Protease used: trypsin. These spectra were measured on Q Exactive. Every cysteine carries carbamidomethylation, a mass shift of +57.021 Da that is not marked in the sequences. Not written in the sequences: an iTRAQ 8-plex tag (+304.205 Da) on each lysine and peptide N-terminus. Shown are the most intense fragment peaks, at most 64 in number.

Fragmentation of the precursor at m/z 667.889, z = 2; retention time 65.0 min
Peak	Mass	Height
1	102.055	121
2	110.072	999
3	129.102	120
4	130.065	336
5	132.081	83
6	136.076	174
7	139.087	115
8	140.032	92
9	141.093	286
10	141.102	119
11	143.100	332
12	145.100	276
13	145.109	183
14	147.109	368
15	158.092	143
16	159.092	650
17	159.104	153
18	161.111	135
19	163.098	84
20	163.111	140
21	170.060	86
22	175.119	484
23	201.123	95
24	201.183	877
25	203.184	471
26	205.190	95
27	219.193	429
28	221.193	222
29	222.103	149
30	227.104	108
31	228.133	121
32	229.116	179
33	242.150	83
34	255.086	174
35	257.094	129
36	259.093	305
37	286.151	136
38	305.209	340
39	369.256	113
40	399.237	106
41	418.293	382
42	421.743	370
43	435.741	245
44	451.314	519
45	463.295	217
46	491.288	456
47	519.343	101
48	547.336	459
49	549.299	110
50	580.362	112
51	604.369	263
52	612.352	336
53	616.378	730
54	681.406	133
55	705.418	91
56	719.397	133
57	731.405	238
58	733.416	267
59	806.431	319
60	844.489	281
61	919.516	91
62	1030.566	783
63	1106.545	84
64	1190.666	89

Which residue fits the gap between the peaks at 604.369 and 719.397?
Gap 115.028: aspartate (D), residue mass 115.027.

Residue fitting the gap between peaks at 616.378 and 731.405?
The distance between the peaks is 115.027, which fits the residue mass of aspartate (D), 115.027.

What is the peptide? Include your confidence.
1) WIDSIIQR (99%)

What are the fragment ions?
- y1-NH3, 158.092
- W immonium, 159.092
- y1, 175.119
- y2-NH3, 286.151
- cleaved tag, 305.209
- y3-NH3, 399.237
- a1, 463.295
- b1, 491.288
- b2, 604.369
- y5, 616.378
- b3, 719.397
- y6, 731.405
- b4, 806.431
- y7, 844.489
- b5, 919.516

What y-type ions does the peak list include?
y1, y5, y6 and y7.